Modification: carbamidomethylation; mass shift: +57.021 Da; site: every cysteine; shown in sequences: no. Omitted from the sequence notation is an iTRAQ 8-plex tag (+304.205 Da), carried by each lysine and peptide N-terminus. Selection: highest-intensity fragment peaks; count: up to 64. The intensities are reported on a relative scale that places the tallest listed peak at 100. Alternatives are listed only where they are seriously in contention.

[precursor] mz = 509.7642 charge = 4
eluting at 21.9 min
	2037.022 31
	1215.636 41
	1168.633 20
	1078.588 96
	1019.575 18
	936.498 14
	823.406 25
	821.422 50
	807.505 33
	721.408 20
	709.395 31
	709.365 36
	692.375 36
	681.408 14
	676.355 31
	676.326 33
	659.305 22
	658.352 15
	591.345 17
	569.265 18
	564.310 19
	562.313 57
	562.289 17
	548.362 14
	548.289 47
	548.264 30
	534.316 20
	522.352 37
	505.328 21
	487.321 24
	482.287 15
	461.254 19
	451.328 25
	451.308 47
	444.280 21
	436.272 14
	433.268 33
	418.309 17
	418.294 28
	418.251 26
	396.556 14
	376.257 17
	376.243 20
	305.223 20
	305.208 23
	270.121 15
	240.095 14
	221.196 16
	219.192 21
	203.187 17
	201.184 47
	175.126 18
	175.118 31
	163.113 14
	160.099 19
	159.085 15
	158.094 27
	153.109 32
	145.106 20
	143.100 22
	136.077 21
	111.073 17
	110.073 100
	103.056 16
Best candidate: RFNLAGN[Deamidated]HEQEFLR
P(correct): 0.95
Mods: deamidation on N7
Chemical formula: C83[13C]7H138N27[15N]O26
Monoisotopic mass: 2035.0542 Da
Backbone bonds with an ion: 7 of 13
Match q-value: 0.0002
Observed mass: 2035.028 Da
Order not shown by the fragments: R1-L4, A5-G6, E11-L13
Assigned peaks: 175.118 [y1+]; 564.310 [y4+]; 692.375 [y5+]; 821.422 [y6+]; 418.251 [b4++]; 482.287 [b6++]; 1078.588 [b7+]; 1215.636 [b8+]; 158.094 [y1-NH3+]; 591.345 [b2-NH3+]; 110.073 [H immonium]

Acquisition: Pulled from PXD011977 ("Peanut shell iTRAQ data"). Source species: Arachis hypogaea. Experimental condition: run type: fraction series; material: shell; extract: high-pH reversed-phase peptide fraction; itraq channels: mixed treatment conditions. The proteins were cleaved with trypsin. Instrument of acquisition: TripleTOF 5600.